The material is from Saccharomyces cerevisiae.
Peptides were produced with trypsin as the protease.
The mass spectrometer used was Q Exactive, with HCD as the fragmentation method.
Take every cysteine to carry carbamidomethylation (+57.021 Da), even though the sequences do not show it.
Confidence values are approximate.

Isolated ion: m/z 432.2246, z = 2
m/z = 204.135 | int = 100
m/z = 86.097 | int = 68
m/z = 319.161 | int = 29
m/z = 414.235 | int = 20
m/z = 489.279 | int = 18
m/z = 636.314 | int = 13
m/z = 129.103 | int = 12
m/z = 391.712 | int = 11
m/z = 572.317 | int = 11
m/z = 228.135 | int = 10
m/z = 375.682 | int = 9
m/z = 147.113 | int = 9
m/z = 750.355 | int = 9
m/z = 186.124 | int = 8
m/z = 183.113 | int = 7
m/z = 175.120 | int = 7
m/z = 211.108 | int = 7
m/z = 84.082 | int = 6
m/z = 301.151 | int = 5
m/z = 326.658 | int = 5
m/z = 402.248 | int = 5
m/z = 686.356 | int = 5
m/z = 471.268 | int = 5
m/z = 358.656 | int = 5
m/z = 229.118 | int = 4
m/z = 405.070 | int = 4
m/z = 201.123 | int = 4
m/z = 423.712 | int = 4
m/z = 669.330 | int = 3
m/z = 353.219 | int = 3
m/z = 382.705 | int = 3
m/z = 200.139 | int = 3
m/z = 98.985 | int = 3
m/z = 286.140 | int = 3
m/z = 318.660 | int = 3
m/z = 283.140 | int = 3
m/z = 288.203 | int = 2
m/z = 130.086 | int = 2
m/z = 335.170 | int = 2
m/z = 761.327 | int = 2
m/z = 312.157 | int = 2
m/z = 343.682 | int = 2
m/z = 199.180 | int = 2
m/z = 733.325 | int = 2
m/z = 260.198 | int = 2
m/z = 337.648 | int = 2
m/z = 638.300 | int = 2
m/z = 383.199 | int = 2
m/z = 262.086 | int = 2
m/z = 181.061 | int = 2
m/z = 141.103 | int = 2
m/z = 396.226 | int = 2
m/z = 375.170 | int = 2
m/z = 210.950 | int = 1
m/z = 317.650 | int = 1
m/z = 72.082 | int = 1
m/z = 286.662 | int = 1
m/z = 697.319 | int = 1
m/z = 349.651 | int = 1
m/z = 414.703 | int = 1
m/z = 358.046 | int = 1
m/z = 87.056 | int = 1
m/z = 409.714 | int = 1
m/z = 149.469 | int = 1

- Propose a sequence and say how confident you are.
  LNM(ox)SNIR 0.99

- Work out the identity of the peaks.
  - 86.097: immonium L/I
- 489.279: y4
- 636.314: y5
- 572.317: y5-CH4SO
- 228.135: b2
- 375.682: y6²⁺
- 750.355: y6
- 175.120: y1
- 211.108: b2-NH3
- 402.248: y3
- 686.356: y6-CH4SO
- 471.268: y4-H2O
- 423.712: precursor-NH3²⁺
- 200.139: a2
- 318.660: y5²⁺
- 288.203: y2
- 343.682: y6-CH4SO²⁺
- 733.325: y6-NH3
- 375.170: b3
- 286.662: y5-CH4SO²⁺
- 87.056: immonium N

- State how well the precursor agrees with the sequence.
  Error +1.8 ppm vs. calculated m/z 432.2238.

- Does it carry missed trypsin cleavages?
  No missed sites.

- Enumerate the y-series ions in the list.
  y1, y2, y3, y4, y5 and y6.

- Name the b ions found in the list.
  b2 and b3.